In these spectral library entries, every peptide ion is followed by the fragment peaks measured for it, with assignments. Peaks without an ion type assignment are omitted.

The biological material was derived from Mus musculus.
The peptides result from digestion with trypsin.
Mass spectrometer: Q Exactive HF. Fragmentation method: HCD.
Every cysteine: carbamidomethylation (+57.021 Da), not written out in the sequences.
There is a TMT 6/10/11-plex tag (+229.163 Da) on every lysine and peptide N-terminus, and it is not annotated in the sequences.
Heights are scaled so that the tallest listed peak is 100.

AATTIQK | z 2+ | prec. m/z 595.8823
230.170;100 [tag ion]  273.213;13 [a1]  301.207;22 [b1]  344.250;3 [a2]  372.245;20 [b2]  376.276;43 [y1]
445.297;3 [a3]  455.281;3 [b3-H2O]  473.292;18 [b3]  486.323;3 [y2-H2O]  487.308;3 [y2-NH3]  504.335;10 [y2]
556.329;8 [b4-H2O]  574.340;24 [b4]  687.426;9 [b5]  718.467;4 [y4]  815.480;3 [b6]
Estimated confidence: 0.99

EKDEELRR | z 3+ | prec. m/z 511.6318
157.108;10 [y1-H2O]  158.092;13 [y1-NH3]  175.119;100 [y1]  230.170;43 [tag ion]  331.218;5 [y2]  359.213;9 [b1]
416.252;21 [b3++]  427.277;3 [y3-NH3]  444.304;3 [y3]  480.774;8 [b4++]  505.956;7 [precursor-NH3+++]  528.278;4 [internal EELR]
545.295;20 [b5++]  587.841;4 [y7++]  602.338;4 [internal KDE]  685.362;5 [y5-NH3]  702.389;4 [y5]  831.498;6 [b3]
1089.584;4 [b5]
Estimated confidence: 0.99